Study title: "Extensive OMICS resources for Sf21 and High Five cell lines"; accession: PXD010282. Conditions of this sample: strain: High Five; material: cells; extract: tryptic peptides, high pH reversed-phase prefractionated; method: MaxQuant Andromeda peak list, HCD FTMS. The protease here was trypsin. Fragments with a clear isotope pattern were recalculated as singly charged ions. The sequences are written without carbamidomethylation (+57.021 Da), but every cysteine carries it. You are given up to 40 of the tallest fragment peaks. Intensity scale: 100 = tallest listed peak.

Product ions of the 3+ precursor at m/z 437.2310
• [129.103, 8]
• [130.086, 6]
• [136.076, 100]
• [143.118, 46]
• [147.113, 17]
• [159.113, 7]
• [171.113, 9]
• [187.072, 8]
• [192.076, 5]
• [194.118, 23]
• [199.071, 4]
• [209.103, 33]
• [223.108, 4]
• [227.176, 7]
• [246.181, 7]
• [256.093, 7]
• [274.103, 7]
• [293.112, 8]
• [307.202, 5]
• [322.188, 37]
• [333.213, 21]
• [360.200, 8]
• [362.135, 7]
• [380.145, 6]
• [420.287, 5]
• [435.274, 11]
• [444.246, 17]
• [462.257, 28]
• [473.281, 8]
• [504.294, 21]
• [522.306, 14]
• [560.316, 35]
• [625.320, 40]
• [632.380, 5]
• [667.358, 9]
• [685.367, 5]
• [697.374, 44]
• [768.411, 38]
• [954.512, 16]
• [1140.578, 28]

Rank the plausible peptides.
AHLISYYESVK (confidence 0.99)

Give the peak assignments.
136.076 (imm(Y)); 625.320 (y_5); 322.188 (b_3); 209.103 (b_2); 462.257 (y_4); 504.294 (b_5-H2O); 333.213 (y_3); 147.113 (y_1); 444.246 (y_4-H2O); 522.306 (b_5); 435.274 (b_4); 667.358 (b_6-H2O); 129.103 (y_1-H2O); 293.112 (YE internal); 227.176 (LI internal); 246.181 (y_2); 362.135 (YES-H2O internal); 130.086 (y_1-NH3); 380.145 (YES internal); 685.367 (b_6)

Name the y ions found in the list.
y1, y2, y3, y4 and y5.

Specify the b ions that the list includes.
b2, b3, b4, b5 and b6.

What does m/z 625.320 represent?
The peak at m/z 625.320 is assigned to y_5, which represents the last 5 residues (YESVK), charge 1+.